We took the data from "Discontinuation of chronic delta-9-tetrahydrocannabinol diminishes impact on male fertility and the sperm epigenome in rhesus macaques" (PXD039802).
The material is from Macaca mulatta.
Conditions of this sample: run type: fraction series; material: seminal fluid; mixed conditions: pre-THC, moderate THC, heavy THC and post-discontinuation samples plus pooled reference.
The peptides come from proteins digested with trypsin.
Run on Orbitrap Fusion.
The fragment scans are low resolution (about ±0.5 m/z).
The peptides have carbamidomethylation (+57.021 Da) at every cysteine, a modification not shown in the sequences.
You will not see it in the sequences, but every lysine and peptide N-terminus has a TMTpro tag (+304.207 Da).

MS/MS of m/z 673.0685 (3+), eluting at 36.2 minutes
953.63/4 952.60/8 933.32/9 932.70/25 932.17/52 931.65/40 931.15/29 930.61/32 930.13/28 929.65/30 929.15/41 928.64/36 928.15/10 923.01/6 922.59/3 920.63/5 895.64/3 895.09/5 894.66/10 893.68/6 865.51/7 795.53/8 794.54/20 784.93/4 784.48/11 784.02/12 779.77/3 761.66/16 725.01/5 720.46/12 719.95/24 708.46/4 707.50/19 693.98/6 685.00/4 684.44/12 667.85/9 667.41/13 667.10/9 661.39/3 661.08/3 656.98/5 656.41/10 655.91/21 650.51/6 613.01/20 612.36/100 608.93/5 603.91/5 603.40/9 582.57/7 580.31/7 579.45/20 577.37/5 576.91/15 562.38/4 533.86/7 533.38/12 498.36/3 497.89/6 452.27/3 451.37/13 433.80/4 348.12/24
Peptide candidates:
* KEQASASGAQK (0.99)
Mods: only the fixed ones; Error: +2.5 ppm; Intensity explained: 36%; Backbone bonds with an ion: 7 of 10; Specificity: one end was not made by the enzyme
Identified fragments:
451.37 → y1 +K
579.45 → y2 +Q
650.51 → y3 +A
707.50 → y4 +G
794.54 → y5 +S
865.51 → y6 +A
952.60 → y7 +S
533.38 → b4^2
612.36 → b6^2 +SA
655.91 → b7^2 +S
684.44 → b8^2 +G
719.95 → b9^2 +A
784.02 → b10^2 +Q
562.38 → y2-NH3
603.40 → b6-H2O^2
667.41 → p-H2O^3
452.27 → y1 M+1
580.31 → y2 M+1
708.46 → y4 M+1
795.53 → y5 M+1
953.63 → y7 M+1